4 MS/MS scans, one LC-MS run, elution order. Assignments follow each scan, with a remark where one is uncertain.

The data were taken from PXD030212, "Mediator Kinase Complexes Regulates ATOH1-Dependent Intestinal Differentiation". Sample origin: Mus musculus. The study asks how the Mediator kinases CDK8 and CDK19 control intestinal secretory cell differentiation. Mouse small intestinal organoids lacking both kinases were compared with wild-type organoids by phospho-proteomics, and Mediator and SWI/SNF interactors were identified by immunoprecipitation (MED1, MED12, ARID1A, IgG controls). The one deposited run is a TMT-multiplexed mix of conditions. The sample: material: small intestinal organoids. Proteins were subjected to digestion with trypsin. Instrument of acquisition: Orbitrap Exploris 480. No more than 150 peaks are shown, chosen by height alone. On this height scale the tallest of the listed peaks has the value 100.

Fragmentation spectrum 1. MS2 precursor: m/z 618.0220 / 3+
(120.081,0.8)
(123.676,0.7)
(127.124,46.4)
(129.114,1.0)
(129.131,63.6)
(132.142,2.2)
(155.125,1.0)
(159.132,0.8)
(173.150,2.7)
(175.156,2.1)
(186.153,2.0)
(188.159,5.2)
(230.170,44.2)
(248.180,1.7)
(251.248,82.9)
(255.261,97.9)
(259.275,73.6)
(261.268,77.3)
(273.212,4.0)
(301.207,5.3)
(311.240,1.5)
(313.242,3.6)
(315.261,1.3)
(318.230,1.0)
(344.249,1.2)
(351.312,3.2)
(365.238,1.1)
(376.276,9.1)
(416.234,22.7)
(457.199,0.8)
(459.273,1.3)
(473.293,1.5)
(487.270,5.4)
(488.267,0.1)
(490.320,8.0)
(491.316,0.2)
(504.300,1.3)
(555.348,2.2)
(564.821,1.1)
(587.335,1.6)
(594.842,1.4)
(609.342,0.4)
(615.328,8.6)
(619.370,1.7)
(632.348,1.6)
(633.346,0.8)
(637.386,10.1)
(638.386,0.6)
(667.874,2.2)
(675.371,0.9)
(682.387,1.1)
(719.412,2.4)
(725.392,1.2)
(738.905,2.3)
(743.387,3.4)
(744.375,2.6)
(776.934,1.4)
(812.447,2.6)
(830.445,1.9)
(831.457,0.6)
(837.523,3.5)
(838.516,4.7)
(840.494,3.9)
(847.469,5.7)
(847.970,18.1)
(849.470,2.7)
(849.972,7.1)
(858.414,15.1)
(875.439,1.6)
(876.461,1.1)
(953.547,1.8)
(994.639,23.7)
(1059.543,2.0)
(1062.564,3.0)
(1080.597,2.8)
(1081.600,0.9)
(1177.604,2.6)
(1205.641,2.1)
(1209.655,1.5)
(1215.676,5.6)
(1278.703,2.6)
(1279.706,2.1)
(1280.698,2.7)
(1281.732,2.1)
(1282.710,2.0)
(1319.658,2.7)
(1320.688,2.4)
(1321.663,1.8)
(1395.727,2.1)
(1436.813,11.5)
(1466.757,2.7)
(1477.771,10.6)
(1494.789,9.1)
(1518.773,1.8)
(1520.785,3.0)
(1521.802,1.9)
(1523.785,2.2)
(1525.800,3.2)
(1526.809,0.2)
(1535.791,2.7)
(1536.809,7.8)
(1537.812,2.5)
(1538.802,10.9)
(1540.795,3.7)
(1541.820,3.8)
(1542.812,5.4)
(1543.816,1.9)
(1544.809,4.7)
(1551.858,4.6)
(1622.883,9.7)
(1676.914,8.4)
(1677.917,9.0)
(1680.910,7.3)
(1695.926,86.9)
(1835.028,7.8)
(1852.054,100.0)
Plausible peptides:
1. [+229.1629]-ADAQQN[+0.9840]K[+229.1629]FNK[+229.1629] (strong, 95%)
PTMs: a TMT 6/10/11-plex tag on the N-terminus, deamidation on N6, a TMT 6/10/11-plex tag on K7 and a TMT 6/10/11-plex tag on K10
Cleavages seen: 9 of 9
Measured neutral mass: 1851.044 Da
Order not fixed by the main ion series: none
Interpreted peaks:
- F immonium, 120.081
- reporter, 127.124
- reporter, 129.131
- whole tag, 230.170
- a1, 273.212
- b1, 301.207
- y1, 376.276
- b2, 416.234
- a3, 459.273
- y2-NH3, 473.293
- b3, 487.270
- y2, 490.320
- y5++, 555.348
- a4, 587.335
- b4, 615.328
- y3, 637.386
- y3 isotope, 638.386
- b9++, 738.905
- b5, 743.387
- b6, 858.414
- y4, 994.639
- b7, 1215.676
- y8, 1436.813
- y9, 1551.858
- p, 1852.054

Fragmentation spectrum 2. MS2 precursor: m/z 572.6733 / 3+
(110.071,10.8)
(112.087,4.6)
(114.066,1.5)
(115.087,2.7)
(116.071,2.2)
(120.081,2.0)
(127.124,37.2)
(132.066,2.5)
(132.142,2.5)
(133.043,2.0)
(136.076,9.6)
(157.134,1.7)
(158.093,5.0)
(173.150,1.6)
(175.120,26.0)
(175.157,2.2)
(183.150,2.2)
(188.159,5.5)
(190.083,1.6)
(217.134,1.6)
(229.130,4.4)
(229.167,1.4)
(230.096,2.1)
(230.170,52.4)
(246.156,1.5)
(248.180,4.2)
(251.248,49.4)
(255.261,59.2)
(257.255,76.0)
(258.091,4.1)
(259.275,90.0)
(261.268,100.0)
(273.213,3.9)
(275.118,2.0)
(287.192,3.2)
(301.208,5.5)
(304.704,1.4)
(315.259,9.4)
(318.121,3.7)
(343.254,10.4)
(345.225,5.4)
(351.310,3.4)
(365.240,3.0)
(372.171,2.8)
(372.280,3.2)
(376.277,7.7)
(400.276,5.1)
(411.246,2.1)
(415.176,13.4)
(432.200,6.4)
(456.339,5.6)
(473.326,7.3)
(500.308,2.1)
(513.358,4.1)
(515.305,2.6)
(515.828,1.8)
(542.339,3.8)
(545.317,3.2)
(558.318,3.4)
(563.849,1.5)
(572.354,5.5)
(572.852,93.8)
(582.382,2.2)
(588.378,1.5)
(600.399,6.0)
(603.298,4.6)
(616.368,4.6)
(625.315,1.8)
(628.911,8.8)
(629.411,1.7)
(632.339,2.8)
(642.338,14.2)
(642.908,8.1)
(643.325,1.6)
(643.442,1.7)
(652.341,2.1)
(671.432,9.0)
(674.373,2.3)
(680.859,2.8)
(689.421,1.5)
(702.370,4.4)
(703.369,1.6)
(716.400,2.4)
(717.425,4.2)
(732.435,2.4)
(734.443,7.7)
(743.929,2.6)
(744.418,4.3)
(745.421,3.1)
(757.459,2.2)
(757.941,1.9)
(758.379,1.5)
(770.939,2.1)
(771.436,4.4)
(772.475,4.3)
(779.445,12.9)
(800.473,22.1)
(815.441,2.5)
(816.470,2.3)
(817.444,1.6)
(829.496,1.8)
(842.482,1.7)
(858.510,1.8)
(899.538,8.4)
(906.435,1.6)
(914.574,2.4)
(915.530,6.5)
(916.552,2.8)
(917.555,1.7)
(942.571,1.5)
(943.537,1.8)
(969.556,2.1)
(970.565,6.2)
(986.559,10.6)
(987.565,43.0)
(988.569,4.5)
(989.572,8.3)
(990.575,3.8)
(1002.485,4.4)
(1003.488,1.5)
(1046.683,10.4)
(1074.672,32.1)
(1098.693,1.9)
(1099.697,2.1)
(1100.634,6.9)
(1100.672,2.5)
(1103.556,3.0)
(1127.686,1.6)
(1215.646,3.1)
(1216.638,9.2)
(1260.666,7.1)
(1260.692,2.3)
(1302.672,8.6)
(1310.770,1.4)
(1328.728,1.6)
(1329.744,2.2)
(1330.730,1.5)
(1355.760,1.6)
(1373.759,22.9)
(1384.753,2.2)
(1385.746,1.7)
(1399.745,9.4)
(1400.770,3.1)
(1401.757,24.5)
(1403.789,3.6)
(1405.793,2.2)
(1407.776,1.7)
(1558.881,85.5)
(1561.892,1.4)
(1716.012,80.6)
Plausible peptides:
1. [+229.1629]-ILC[+57.0215]TK[+229.1629]PLPC[+57.0215]R (very strong, 99%)
PTMs: a TMT 6/10/11-plex tag on the N-terminus, carbamidomethylation on C3, a TMT 6/10/11-plex tag on K5 and carbamidomethylation on C9
Cleavages seen: 7 of 9
Measured neutral mass: 1714.998 Da
Order not fixed by the main ion series: P6-L7, P8-C9
Interpreted peaks:
- R-NH3 immonium, 112.087
- reporter, 127.124
- C(cam) immonium, 133.043
- y1-NH3, 158.093
- y1, 175.120
- whole tag, 230.170
- a1, 315.259
- y2-NH3, 318.121
- b1, 343.254
- y3-NH3, 415.176
- y3, 432.200
- b2, 456.339
- y6++, 500.308
- a3, 588.378
- b3, 616.368
- y5-NH3, 625.315
- y5, 642.338
- b7++, 642.908
- a4, 689.421
- b4, 717.425
- b9++, 771.436
- p++, 858.510
- a5, 1046.683
- b5, 1074.672
- y7, 1100.634
- y8, 1260.666
- y9-H2O, 1355.760
- y9, 1373.759
- p, 1716.012

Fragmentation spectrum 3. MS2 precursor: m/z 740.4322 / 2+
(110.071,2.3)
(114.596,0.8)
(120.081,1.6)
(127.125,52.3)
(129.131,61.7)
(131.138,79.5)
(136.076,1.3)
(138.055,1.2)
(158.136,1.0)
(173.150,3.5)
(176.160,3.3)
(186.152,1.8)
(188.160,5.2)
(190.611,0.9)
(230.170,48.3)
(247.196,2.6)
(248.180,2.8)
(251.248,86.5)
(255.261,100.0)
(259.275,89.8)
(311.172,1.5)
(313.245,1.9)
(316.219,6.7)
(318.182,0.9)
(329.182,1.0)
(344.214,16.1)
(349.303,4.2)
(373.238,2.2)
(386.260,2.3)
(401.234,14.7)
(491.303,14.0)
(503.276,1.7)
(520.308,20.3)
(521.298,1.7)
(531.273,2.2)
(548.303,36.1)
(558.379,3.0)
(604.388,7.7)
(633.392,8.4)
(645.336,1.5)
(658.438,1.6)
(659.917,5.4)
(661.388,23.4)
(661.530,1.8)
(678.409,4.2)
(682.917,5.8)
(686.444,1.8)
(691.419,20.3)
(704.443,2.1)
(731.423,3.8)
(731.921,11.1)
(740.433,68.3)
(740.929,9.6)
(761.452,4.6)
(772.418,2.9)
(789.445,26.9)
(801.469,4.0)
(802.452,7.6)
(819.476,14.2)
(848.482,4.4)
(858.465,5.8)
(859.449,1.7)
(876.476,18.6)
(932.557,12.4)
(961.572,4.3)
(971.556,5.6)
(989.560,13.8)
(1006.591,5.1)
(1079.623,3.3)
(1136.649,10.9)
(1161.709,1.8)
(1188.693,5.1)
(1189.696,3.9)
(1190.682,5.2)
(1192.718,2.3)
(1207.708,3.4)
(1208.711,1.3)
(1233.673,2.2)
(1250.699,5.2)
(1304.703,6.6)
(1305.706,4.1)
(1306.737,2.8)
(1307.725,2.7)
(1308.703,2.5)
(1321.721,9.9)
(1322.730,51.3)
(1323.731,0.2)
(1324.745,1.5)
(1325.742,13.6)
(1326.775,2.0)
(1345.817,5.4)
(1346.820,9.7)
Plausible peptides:
1. [+229.1629]-NGFIQSLK[+229.1629]D (very strong, 99%)
PTMs: a TMT 6/10/11-plex tag on the N-terminus and a TMT 6/10/11-plex tag on K8
Cleavages seen: 8 of 8
Measured neutral mass: 1478.850 Da
Order not fixed by the main ion series: none
Interpreted peaks:
- F immonium, 120.081
- reporter, 127.125
- reporter, 129.131
- reporter, 131.138
- whole tag, 230.170
- int(IQS-H2O), 311.172
- a1, 316.219
- int(GFI), 318.182
- int(IQS), 329.182
- b1, 344.214
- a2, 373.238
- b2, 401.234
- y2, 491.303
- a3, 520.308
- b3-NH3, 531.273
- b3, 548.303
- int(SLK[+229.1629]), 558.379
- y3, 604.388
- a4, 633.392
- b4, 661.388
- int(QSLK[+229.1629]), 686.444
- y4, 691.419
- p-H2O++, 731.423
- p-NH3++, 731.921
- p++, 740.433
- p++ isotope, 740.929
- a5, 761.452
- b5-NH3, 772.418
- b5, 789.445
- y5-H2O, 801.469
- y5-NH3, 802.452
- y5, 819.476
- a6, 848.482
- b6-H2O, 858.465
- b6-NH3, 859.449
- b6, 876.476
- y6, 932.557
- a7, 961.572
- b7-H2O, 971.556
- b7, 989.560
- y7, 1079.623
- y8, 1136.649
- b8, 1346.820

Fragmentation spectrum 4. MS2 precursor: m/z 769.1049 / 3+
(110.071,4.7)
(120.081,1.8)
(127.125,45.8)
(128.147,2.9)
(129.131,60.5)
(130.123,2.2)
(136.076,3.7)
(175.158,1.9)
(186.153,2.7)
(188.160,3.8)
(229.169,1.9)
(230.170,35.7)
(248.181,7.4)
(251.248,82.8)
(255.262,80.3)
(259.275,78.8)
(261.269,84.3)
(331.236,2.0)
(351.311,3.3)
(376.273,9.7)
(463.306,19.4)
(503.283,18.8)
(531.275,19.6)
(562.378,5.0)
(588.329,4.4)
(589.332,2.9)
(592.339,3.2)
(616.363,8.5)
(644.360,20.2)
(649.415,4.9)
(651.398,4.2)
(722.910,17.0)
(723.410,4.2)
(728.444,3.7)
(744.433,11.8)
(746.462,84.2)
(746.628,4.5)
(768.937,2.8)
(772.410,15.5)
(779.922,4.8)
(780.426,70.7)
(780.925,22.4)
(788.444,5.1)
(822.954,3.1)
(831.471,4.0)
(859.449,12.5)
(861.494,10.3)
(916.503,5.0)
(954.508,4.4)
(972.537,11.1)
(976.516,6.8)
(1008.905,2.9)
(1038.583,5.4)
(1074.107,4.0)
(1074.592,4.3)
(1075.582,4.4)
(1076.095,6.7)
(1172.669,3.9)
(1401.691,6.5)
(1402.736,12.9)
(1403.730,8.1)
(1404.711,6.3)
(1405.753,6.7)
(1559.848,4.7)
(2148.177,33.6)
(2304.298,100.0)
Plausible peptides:
1. [+229.1629]-N[-17.0265]GFIQSLK[+229.1629]DDPSVSK[+229.1629] (moderate, 70%)
Measured neutral mass: 2304.293 Da
Interpreted peaks:
- F immonium, 120.081
- reporter, 127.125
- reporter, 129.131
- whole tag, 230.170
- y1, 376.273
- y2, 463.306
- a3, 503.283
- b3, 531.275
- y3, 562.378
- a4, 616.363
- b4, 644.360
- y4, 649.415
- b9++, 722.910
- b9++ isotope, 723.410
- y5-H2O, 728.444
- y5, 746.462
- b5, 772.410
- b10++, 780.426
- b10++ isotope, 780.925
- y11-NH3++, 822.954
- y11++, 831.471
- b6, 859.449
- y6, 861.494
- b7-H2O, 954.508
- b7, 972.537
- y7, 976.516
- b10, 1559.848